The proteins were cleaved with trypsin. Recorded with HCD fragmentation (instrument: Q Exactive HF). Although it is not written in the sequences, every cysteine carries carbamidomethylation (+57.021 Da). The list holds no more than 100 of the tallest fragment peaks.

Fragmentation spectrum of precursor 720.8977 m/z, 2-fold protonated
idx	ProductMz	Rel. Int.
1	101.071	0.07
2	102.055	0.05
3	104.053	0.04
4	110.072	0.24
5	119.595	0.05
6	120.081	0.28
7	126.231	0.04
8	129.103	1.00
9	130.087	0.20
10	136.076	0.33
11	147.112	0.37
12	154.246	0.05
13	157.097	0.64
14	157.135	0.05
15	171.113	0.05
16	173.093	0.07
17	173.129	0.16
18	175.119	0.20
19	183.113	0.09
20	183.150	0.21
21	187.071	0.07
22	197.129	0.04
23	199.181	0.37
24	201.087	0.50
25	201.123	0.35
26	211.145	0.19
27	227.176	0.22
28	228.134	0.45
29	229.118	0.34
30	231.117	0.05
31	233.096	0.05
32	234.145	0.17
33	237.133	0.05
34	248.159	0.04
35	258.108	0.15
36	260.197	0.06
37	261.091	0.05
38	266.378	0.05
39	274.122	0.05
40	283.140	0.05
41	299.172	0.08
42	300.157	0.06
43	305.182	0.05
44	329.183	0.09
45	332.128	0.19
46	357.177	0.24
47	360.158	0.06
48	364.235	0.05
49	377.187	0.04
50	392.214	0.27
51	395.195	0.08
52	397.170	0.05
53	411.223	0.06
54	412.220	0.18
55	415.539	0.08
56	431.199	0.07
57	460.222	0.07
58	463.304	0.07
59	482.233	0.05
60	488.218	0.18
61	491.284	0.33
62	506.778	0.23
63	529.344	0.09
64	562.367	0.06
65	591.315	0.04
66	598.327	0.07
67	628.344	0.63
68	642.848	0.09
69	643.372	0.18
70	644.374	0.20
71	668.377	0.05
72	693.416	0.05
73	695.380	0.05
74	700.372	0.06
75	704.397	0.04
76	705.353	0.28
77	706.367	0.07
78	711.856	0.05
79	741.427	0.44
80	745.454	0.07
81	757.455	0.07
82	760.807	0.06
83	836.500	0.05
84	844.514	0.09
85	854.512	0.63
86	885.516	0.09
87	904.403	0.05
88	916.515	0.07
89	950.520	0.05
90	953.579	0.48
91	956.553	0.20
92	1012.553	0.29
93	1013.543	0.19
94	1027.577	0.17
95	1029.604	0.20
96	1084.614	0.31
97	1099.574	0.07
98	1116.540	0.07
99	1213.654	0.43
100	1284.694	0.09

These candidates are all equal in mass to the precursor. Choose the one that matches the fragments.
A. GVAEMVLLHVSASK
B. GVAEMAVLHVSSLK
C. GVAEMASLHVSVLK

(A)
Ion types: b and y; matched: 19 for A, 11 for B and 11 for C.

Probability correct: 99%
Explained peaks: 129.103 a(2) | 157.097 b(2) | 854.512 y(8) | 628.344 y(6) | 201.087 internal AE | 953.579 y(9) | 228.134 b(3) | 741.427 y(7) | 1213.654 y(11) | 147.112 y(1) | 199.181 internal LL-CO | 491.284 y(5) | 1084.614 y(10) | 392.214 y(4) | 110.072 imm. H | 357.177 b(4) | 227.176 internal LL | 130.087 y(1)-NH3 | 332.128 internal AEM | 488.218 b(5) | 234.145 y(2) | 1284.694 y(12) | 329.183 a(4) | 642.848 y(12)++ | 460.222 a(5) | 463.304 internal VLLH | 598.327 y(11)-H2O++ | 431.199 internal VAEM | 173.093 internal AE-CO | 700.372 b(7) | 360.158 internal EMV | 300.157 internal VAE | 233.096 internal EM-CO | 237.133 internal HV | 364.235 internal LLH | 950.520 b(9) | 836.500 y(8)-H2O | 231.117 internal MV | 261.091 internal EM | 305.182 y(3) | 102.055 imm. E | 171.113 internal VA | 104.053 imm. M